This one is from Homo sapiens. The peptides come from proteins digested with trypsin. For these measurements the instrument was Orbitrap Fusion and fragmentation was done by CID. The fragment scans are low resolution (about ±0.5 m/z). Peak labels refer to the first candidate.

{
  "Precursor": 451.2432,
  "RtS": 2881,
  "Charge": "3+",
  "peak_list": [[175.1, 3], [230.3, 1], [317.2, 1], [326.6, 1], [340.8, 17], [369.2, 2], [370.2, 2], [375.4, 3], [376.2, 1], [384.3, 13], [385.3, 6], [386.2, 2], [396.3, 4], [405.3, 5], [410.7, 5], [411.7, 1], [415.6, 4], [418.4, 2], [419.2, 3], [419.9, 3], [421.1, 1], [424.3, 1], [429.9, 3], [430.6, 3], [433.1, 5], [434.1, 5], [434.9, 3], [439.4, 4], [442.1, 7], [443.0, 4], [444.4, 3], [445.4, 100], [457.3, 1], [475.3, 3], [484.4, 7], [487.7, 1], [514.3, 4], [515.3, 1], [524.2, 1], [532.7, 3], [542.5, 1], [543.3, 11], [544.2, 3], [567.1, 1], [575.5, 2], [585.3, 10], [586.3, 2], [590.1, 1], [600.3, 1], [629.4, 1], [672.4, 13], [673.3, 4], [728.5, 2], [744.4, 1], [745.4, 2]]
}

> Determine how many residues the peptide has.
It contains 10 residues.

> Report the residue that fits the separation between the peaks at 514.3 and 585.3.
Measured gap 71.0 versus residue mass 71.0: a match to alanine (A).

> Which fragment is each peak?
prec-H2O+++ = 445.4, b4++ = 340.8, y6 = 672.4, b5++ = 384.3, b3 = 543.3, y5 = 585.3, b7++ = 484.4, y7++ = 405.3, y6 13C = 673.3, y4 = 514.3, b3 13C = 544.2, y1 = 175.1, b6++ = 419.9, b8++ = 532.7, y5 13C = 586.3, y4 13C = 515.3

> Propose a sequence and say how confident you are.
(tmt)-SPEHSAEPIR
Posterior probability: 0.99
Other contenders: n/a

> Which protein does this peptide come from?
Kinase D-interacting substrate of 220 kDa (KIDINS220, Q9ULH0), residues 1555 to 1564.

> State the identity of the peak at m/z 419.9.
Ion: b6++. m/z: 419.9. Corresponds to the first 6 residues (SPEHSA), charge 2+.

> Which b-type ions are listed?
b3, b4, b5, b6, b7 and b8.